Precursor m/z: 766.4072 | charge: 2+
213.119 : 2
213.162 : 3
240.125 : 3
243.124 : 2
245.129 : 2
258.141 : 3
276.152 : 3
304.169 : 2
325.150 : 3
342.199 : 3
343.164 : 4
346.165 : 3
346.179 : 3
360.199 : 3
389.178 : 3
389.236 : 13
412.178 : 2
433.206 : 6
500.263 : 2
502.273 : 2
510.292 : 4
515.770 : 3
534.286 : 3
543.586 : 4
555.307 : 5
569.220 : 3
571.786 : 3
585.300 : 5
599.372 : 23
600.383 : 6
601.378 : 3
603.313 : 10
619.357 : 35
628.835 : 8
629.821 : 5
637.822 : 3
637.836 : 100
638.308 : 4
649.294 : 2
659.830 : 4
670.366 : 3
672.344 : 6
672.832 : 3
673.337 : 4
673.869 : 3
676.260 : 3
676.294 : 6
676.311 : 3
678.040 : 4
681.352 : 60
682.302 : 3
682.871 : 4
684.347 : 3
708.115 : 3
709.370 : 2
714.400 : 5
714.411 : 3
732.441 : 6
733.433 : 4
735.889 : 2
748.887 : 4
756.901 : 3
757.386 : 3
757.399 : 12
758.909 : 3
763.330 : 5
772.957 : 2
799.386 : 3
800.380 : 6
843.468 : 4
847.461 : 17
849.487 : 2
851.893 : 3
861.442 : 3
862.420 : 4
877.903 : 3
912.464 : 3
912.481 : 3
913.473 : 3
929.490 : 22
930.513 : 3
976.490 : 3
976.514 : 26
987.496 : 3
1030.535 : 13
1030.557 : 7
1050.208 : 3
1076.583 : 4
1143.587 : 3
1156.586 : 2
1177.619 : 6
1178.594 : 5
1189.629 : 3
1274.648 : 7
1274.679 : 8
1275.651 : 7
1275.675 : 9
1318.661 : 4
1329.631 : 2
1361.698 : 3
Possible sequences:
- GISPFTSQDPILEK (confidence 99%)
PTMs: none
Chemical formula: C69H110N16O23
Theoretical neutral mass: 1530.7930 Da
Protein: H(2):CoB-CoM heterodisulfide,ferredoxin reductase subunit B (NEF87_002031, A0ABY6HQG5)
Location: 302-315
Observed mass: 1530.800 Da
Order taken from the database: G1-I2, S7-Q8, P10-I11, E13-K14
Assigned peaks:
637.836 y11 2+
681.352 y12 2+
599.372 y5
929.490 y8
1030.535 y9
389.236 y3
757.399 p-H2O 2+
603.313 b6
628.835 y11-H2O 2+
1275.651 y11 isotope
1274.648 y11
433.206 int(SPFT)
800.380 b8-H2O
1177.619 y10
676.294 int(PFTSQD)
672.344 b7-H2O
585.300 b6-H2O
714.400 y6
673.337 y12-NH3 2+ isotope
1143.587 b11
1361.698 y12
276.152 y2
515.770 y9 2+
258.141 b3
912.464 y8-NH3
913.473 y8-NH3 isotope
672.832 y12-NH3 2+
245.129 int(PF)
502.273 b5

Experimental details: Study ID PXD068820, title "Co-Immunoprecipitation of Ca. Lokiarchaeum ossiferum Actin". This sample is of Candidatus Lokiarchaeum ossiferum origin. Experimental condition: material: formaldehyde-crosslinked cell lysate; treatment: anti-Lokiactin antibody pull-down; extract: immunoprecipitation, on-bead digest. Peptides were produced with trypsin as the protease. Instrument of acquisition: timsTOF HT.